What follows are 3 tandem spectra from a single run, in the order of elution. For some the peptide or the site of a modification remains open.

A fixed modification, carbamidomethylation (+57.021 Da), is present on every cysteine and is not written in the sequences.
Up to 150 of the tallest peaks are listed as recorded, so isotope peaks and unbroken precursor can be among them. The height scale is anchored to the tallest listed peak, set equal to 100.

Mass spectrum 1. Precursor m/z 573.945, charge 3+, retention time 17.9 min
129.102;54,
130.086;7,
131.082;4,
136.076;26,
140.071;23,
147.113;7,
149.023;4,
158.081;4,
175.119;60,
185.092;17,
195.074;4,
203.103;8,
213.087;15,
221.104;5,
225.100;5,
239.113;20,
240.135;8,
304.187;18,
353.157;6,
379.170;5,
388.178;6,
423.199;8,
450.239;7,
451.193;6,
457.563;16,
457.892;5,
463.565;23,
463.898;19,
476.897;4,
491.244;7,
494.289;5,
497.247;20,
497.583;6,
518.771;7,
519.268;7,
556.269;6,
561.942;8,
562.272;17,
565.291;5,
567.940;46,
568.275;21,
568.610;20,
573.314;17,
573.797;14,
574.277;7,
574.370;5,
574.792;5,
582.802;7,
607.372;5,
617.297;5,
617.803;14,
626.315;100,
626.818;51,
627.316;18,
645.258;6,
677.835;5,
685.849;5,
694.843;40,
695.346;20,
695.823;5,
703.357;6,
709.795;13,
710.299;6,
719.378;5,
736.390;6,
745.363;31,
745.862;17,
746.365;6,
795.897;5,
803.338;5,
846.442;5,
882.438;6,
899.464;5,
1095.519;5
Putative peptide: ETTHSQHYELYRR (almost certain)
Modified residues: none | Calculated monoisotopic mass: 1718.8125 Da | Cleavages seen: 10 of 12 | Organism: Dreissena polymorpha
Peak annotations: 175.12 y1, 494.29 y3, 607.37 y4, 304.19 y4^2, 899.46 y6, 450.24 y6^2, 518.77 y7^2, 582.80 y8^2, 626.32 y9^2, 694.84 y10^2, 463.57 y10^3, 745.36 y11^2, 497.25 y11^3, 795.90 y12^2, 719.38 y5-17, 882.44 y6-17, 617.80 y9-17^2, 685.85 y10-18^2, 213.09 b2-18, 451.19 b4-18, 803.34 b7-18, 203.10 a2, 567.94 parent-18^3, 221.10 internal-TH-18, 225.10 internal-HS, 239.11 internal-TH, 353.16 internal-HSQ, 136.08 imm(Y), 463.90 y10^3 iso1, 497.58 y11^3 iso1, 519.27 y7^2 iso1, 568.28 parent-18^3 iso1, 568.61 parent-18^3 iso2, 626.82 y9^2 iso1, 627.32 y9^2 iso2, 695.35 y10^2 iso1, 745.86 y11^2 iso1, 746.37 y11^2 iso2

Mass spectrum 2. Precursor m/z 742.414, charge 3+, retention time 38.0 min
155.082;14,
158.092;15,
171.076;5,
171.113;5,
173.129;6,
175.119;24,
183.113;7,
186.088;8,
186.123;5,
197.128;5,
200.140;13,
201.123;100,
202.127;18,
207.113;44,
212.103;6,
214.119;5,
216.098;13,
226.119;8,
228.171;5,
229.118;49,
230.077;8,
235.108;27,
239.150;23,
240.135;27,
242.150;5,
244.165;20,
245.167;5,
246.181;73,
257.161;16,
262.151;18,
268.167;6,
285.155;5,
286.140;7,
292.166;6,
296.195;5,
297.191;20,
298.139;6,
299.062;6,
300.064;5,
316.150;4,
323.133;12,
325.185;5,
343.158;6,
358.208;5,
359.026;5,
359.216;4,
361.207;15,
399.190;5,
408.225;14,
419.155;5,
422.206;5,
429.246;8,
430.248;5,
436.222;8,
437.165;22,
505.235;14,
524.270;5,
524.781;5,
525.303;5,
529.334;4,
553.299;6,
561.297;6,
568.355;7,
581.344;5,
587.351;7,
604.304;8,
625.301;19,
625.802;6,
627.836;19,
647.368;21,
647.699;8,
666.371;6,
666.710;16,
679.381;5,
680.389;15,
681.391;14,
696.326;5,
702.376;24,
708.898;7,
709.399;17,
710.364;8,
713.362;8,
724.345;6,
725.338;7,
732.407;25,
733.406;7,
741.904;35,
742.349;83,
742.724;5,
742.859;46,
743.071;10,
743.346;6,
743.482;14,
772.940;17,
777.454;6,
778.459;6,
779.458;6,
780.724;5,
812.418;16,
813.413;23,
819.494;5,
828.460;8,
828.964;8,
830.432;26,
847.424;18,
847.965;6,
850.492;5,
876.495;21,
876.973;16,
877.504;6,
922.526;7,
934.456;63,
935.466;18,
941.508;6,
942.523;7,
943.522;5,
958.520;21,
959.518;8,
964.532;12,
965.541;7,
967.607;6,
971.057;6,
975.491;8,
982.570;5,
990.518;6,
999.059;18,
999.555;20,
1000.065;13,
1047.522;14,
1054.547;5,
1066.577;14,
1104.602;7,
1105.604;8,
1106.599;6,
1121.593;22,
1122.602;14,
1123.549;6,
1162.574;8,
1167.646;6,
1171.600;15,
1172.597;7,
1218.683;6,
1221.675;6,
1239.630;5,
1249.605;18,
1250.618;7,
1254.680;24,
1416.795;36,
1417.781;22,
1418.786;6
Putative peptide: VEGPGIQKPVVYKQNNIDVK (almost certain)
Modified residues: none | Calculated monoisotopic mass: 2224.2216 Da | Cleavages seen: 11 of 19 | Organism: Dreissena polymorpha
Peak annotations: 246.18 y2, 361.21 y3, 702.38 y6, 830.43 y7, 958.52 y8, 1121.59 y9, 561.30 y9^2, 1416.80 y12, 708.90 y12^2, 772.94 y13^2, 647.37 y17^3, 999.06 y18^2, 666.37 y18^3, 229.12 b2, 286.14 b3, 553.30 b6, 990.52 b18^2, 228.17 y2-18, 812.42 y7-18, 813.41 y7-17, 941.51 y8-17, 828.46 y14-17^2, 422.21 b5-18, 201.12 a2, 525.30 a6, 212.10 internal-GPG, 268.17 internal-PGI, 296.20 internal-PVV, 325.19 internal-GPGI, 343.16 internal-NID, 587.35 internal-PVVYK, 202.13 a2 iso1, 647.70 y17^3 iso1, 828.96 y14-17^2 iso1, 959.52 y8 iso1, 999.56 y18^2 iso1, 1000.07 y18^2 iso2, 1122.60 y9 iso1

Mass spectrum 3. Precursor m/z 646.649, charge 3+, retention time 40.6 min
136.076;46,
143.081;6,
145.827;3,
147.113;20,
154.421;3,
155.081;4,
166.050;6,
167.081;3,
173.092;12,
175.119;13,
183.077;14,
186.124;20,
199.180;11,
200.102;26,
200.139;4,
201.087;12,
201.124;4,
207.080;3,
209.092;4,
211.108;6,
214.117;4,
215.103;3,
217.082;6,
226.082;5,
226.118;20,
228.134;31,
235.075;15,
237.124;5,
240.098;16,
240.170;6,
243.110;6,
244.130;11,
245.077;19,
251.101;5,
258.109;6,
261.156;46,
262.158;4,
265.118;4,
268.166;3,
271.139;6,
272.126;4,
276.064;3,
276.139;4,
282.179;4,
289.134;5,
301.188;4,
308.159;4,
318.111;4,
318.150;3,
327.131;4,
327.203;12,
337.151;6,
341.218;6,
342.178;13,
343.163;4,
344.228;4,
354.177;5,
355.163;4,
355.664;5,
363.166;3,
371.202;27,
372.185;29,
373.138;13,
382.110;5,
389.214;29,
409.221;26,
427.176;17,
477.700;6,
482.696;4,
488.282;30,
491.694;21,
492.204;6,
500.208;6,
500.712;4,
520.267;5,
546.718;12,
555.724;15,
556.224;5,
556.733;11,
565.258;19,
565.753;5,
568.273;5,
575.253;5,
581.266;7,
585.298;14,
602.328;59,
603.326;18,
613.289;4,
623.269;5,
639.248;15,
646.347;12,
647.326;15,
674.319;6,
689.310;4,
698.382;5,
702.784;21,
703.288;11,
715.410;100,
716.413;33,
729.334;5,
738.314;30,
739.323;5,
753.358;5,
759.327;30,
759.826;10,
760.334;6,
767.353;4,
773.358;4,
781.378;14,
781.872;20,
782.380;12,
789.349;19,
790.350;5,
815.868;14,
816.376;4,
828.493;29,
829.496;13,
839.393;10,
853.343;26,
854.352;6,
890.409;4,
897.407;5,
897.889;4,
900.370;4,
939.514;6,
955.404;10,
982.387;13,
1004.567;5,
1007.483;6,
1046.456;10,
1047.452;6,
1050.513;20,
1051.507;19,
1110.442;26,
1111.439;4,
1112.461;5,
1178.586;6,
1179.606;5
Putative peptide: M[+15.9949]SM[+15.9949]KEVDEQLLNVQNK (about even) or M[+15.9949]SM[+15.9949]KEVDEQILNVQNK (about even)
These differ only by I and L, which have the same mass.
Peak annotations for the leading candidate: 147.11 y1, 261.16 y2, 389.21 y3, 488.28 y4, 602.33 y5, 715.41 y6, 828.49 y7, 235.08 b2, 382.11 b3, 639.25 b5, 738.31 b6, 853.34 b7, 427.18 b7^2, 982.39 b8, 491.69 b8^2, 1110.44 b9, 555.72 b9^2, 839.39 b14^2, 244.13 y2-17, 371.20 y3-18, 372.19 y3-17, 585.30 y5-17, 698.38 y6-17, 318.11 b3-64, 575.25 b5-64, 674.32 b6-64, 789.35 b7-64, 482.70 b8-18^2, 546.72 b9-18^2, 207.08 a2, 186.12 internal-NV-28, 200.14 internal-LN-28, 214.12 internal-NV, 215.10 internal-VD, 217.08 internal-DE-28, 228.13 internal-LN, 240.10 internal-EQ-18, 243.11 internal-QN, 245.08 internal-DE, 258.11 internal-EQ, 276.14 internal-M[+15.9949]K, 327.20 internal-LNV, 341.22 internal-LLN, 342.18 internal-NVQ, 373.14 internal-DEQ, 262.16 y2 iso1, 556.22 b9^2 iso1, 603.33 y5 iso1, 716.41 y6 iso1, 739.32 b6 iso1, 790.35 b7-64 iso1, 829.50 y7 iso1, 854.35 b7 iso1, 1111.44 b9 iso1

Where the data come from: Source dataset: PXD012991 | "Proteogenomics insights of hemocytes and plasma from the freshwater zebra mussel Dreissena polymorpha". Sample: Dreissena polymorpha. Protein digestion was performed with trypsin. The mass spectrometer used for acquisition was Q Exactive.